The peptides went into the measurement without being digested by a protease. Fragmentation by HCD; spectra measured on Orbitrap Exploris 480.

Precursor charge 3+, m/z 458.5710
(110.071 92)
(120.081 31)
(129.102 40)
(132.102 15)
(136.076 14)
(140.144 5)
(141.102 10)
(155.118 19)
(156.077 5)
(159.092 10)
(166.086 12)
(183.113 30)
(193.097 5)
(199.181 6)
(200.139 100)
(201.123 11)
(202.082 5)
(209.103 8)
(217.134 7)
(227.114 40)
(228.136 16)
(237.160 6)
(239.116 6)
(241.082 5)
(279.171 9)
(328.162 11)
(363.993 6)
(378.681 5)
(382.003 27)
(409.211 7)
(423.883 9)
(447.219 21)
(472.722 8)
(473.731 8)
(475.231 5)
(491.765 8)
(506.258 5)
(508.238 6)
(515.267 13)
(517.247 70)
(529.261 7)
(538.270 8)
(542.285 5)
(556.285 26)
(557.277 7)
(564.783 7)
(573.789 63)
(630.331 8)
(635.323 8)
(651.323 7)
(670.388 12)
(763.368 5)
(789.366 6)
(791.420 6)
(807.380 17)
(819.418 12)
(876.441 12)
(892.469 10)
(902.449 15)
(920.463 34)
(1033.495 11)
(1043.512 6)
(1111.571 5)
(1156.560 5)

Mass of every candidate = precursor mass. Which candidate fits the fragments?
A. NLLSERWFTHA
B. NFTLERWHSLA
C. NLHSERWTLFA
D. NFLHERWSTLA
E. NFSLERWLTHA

A, that is, NLLSERWFTHA. Matches (b and y ions) = 10 for A, 1 for B, 3 for C, 1 for D and 3 for E.

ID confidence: 99%
Annotated peaks:
* 110.071 = imm H
* 120.081 = imm F
* 159.092 = imm W
* 183.113 = internal LS-18
* 200.139 = a2
* 201.123 = internal LS
* 209.103 = y2-18
* 227.114 = y2
* 228.136 = b2
* 239.116 = internal TH
* 328.162 = y3
* 409.211 = y6(2+)
* 473.731 = y7(2+)
* 475.231 = y4
* 508.238 = y8-18(2+)
* 515.267 = b8-17(2+)
* 517.247 = y8(2+)
* 564.783 = y9-18(2+)
* 573.789 = y9(2+)
* 630.331 = y10(2+)
* 1033.495 = y8